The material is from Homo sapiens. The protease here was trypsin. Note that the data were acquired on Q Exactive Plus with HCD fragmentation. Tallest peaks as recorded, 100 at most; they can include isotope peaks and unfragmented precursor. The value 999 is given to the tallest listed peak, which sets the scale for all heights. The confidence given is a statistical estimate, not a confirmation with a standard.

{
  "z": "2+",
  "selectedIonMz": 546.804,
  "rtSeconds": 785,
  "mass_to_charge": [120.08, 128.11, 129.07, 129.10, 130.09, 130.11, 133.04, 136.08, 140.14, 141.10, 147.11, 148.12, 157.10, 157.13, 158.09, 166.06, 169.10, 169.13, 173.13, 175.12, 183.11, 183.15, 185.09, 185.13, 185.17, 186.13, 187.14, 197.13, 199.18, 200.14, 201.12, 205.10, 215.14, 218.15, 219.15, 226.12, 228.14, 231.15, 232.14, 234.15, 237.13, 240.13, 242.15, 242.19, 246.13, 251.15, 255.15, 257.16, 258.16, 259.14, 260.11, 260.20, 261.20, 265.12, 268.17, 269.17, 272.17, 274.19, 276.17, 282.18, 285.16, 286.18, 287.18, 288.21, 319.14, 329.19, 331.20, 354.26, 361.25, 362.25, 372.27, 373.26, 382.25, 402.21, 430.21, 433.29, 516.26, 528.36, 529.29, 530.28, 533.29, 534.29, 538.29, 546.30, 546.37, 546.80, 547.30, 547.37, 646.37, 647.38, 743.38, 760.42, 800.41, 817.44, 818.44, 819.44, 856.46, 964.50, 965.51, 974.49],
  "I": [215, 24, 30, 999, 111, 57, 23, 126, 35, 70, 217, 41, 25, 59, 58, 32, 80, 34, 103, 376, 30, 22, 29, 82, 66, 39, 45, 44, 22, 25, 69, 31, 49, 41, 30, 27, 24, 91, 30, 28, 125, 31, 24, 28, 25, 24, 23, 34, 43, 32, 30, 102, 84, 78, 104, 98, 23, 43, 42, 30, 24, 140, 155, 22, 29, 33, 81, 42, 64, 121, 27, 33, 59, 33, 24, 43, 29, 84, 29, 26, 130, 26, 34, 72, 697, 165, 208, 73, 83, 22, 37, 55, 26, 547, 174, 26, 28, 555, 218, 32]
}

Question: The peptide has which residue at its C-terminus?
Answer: It is arginine (R).

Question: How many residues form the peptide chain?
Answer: Peptide length = 9 residues.

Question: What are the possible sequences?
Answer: KFGNIC(cam)VVR
Probability correct: 0.99
Other contenders: none in contention

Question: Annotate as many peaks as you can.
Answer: 175.12 is y1; 274.19 is y2; 373.26 is y3; 533.29 is y4; 646.37 is y5; 760.42 is y6; 817.44 is y7; 964.50 is y8; 276.17 is b2; 158.09 is y1-NH3; 257.16 is y2-NH3; 516.26 is y4-NH3; 743.38 is y6-NH3; 800.41 is y7-NH3; 258.16 is b2-H2O; 259.14 is b2-NH3; 430.21 is b4-NH3; 538.29 is precursor-NH3++; 546.80 is precursor++; 285.16 is GNI internal; 319.14 is FGN internal; 120.08 is immonium F; 133.04 is immonium C(cam); 534.29 is y4 13C; 547.30 is precursor++ 13C; 647.38 is y5 13C; 818.44 is y7 13C; 819.44 is y7 13C2; 965.51 is y8 13C

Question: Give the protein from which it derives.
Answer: Splicing factor 3B subunit 3 (SF3B3, Q15393), residues 1049 to 1057.

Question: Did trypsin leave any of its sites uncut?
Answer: The sequence shows 1: after K1.

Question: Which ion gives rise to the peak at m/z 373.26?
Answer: m/z 373.26, ion y3, the last 3 residues (VVR), charge 1+.